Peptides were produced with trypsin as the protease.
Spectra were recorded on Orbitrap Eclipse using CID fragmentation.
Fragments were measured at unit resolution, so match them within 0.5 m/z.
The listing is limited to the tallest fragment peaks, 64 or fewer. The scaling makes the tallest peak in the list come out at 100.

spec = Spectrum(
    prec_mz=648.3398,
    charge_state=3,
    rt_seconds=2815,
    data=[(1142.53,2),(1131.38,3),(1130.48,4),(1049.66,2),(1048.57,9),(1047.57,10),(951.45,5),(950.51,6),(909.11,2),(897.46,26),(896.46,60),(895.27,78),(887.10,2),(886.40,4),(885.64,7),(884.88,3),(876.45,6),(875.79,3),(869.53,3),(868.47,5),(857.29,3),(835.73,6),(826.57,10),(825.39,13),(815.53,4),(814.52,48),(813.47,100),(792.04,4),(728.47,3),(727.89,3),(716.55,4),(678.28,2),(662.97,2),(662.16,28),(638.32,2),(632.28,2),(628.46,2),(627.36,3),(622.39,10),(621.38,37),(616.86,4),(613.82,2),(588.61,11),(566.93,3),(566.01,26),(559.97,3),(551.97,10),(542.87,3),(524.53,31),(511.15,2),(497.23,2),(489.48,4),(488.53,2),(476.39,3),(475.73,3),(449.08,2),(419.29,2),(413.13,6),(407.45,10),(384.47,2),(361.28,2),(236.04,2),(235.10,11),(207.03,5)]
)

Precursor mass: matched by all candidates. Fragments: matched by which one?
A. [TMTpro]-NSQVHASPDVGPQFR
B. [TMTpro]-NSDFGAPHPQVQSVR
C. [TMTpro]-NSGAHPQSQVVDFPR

Choice B ([TMTpro]-NSDFGAPHPQVQSVR).

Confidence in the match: 99%
Interpreted peaks: {"y3": 361.28, "y6": 716.55, "y7": 813.47, "y7^2": 407.45, "y8": 950.51, "y8^2": 475.73, "y9": 1047.57, "y9^2": 524.53, "y10^2": 559.97, "y11^2": 588.61, "y12^2": 662.16, "b1": 419.29, "b3": 621.38, "b5": 825.39, "b7^2": 497.23, "b8": 1130.48, "b8^2": 566.01, "b11^2": 727.89, "b12^2": 792.04, "b14^2": 884.88, "a6": 868.47, "b3 isotope": 622.39, "y7 isotope": 814.52, "b8 isotope": 1131.38}